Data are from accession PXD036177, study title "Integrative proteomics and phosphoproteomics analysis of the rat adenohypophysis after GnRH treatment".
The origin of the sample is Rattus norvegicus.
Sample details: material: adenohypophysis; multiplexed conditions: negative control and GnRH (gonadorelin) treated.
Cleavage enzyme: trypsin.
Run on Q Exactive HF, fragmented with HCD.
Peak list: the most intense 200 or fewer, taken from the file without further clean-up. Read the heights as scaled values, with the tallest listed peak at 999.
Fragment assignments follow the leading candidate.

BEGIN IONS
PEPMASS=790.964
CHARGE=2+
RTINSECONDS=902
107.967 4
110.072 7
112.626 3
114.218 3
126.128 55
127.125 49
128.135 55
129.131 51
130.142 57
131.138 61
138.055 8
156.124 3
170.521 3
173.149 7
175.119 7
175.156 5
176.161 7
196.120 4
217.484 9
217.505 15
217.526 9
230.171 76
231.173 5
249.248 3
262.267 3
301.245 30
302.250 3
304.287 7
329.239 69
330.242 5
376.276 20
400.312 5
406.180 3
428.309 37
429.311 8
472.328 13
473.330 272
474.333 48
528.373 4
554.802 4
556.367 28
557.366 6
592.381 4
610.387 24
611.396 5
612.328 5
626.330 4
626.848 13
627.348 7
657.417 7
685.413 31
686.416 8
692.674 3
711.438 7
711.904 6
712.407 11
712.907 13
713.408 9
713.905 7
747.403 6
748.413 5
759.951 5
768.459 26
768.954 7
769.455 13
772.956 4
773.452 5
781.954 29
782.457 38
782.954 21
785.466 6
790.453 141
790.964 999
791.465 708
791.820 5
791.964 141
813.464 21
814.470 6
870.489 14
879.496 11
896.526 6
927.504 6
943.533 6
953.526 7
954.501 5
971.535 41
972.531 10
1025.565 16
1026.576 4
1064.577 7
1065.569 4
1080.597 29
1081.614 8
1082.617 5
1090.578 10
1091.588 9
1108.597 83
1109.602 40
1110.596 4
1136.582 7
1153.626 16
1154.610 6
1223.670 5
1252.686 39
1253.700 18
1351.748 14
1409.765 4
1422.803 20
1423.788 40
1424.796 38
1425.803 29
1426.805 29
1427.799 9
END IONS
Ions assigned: [(376.276, "y1"), (473.330, "y2"), (610.387, "y3"), (711.438, "y4"), (768.459, "y5"), (896.526, "y6"), (1025.565, "y7"), (1153.626, "y8"), (1252.686, "y9"), (626.848, "y9²⁺"), (329.239, "b1"), (428.309, "b2"), (556.367, "b3"), (685.413, "b4"), (813.464, "b5"), (870.489, "b6"), (971.535, "b7"), (1108.597, "b8"), (554.802, "b8²⁺"), (592.381, "y3-H2O"), (879.496, "y6-NH3"), (1136.582, "y8-NH3"), (953.526, "b7-H2O"), (1090.578, "b8-H2O"), (301.245, "a1"), (400.312, "a2"), (528.373, "a3"), (657.417, "a4"), (1080.597, "a8"), (781.954, "precursor-H2O²⁺"), (782.457, "precursor-NH3²⁺"), (790.964, "precursor²⁺"), (110.072, "imm. H"), (230.171, "whole tag"), (126.128, "reporter ion"), (127.125, "reporter ion"), (128.135, "reporter ion"), (129.131, "reporter ion"), (130.142, "reporter ion"), (131.138, "reporter ion"), (231.173, "whole tag+i"), (302.250, "a1+i"), (330.242, "b1+i"), (429.311, "b2+i"), (474.333, "y2+i"), (557.366, "b3+i"), (611.396, "y3+i"), (627.348, "y9²⁺+i"), (686.416, "b4+i"), (782.954, "precursor-NH3²⁺+i"), (791.465, "precursor²⁺+i"), (791.964, "precursor²⁺+2i"), (814.470, "b5+i"), (972.531, "b7+i"), (1026.576, "y7+i"), (1091.588, "b8-H2O+i"), (1109.602, "b8+i"), (1110.596, "b8+2i"), (1253.700, "y9+i")]
Interpretation: [+229.1629]-VVQEQGTHPK[+229.1629]
Chance of being right: 99%
Elemental formula: C64[13C]8H119N17[15N]2O20; Theoretical neutral mass: 1579.9088 Da; Cleavages seen: 9 of 9; Source protein: Myosin-9 (Myh9, Q62812); Location: 546-555; Measured neutral mass: 1579.913 Da; Order not shown by the fragments: none